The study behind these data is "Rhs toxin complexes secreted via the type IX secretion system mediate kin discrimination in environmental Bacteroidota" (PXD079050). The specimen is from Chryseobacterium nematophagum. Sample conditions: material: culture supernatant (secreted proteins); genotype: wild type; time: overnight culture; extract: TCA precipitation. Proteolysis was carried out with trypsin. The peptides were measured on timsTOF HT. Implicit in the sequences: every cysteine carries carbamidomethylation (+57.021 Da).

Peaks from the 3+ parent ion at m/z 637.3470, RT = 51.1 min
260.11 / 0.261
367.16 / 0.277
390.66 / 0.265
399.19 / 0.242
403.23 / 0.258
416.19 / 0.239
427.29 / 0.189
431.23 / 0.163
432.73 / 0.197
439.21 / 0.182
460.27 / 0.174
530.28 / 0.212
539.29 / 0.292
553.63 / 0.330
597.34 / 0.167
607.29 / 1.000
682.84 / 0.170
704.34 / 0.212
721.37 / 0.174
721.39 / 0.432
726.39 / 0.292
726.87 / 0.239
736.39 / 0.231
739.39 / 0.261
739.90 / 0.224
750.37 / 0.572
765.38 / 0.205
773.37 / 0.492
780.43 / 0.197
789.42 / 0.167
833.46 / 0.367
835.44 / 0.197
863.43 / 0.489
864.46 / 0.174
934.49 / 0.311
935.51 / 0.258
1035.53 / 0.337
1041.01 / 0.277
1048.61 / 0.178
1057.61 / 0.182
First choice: AAAHGDINLITLLM[Oxidation]GAQGK
Confidence: 90%
Modifications: oxidation on M14
Molecular formula: C82H140N24O26S
Intensity explained: 39%
Bond coverage: 7 of 18
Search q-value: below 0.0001
Fragment annotation:
260.11 / 0.261 = none
367.16 / 0.277 = b8-NH3++
390.66 / 0.265 = none
399.19 / 0.242 = none
403.23 / 0.258 = y4
416.19 / 0.239 = none
427.29 / 0.189 = none
431.23 / 0.163 = internal LLM[Oxidation]G
432.73 / 0.197 = none
439.21 / 0.182 = none
460.27 / 0.174 = none
530.28 / 0.212 = b11-H2O++
539.29 / 0.292 = b11++
553.63 / 0.330 = none
597.34 / 0.167 = none
607.29 / 1.000 = y6
682.84 / 0.170 = none
704.34 / 0.212 = none
721.37 / 0.174 = none
721.39 / 0.432 = none
726.39 / 0.292 = none
726.87 / 0.239 = none
736.39 / 0.231 = none
739.39 / 0.261 = none
739.90 / 0.224 = none
750.37 / 0.572 = b8
765.38 / 0.205 = none
773.37 / 0.492 = none
780.43 / 0.197 = y15++
789.42 / 0.167 = none
833.46 / 0.367 = y8
835.44 / 0.197 = a9
863.43 / 0.489 = b9
864.46 / 0.174 = none
934.49 / 0.311 = y9
935.51 / 0.258 = none
1035.53 / 0.337 = none
1041.01 / 0.277 = none
1048.61 / 0.178 = none
1057.61 / 0.182 = none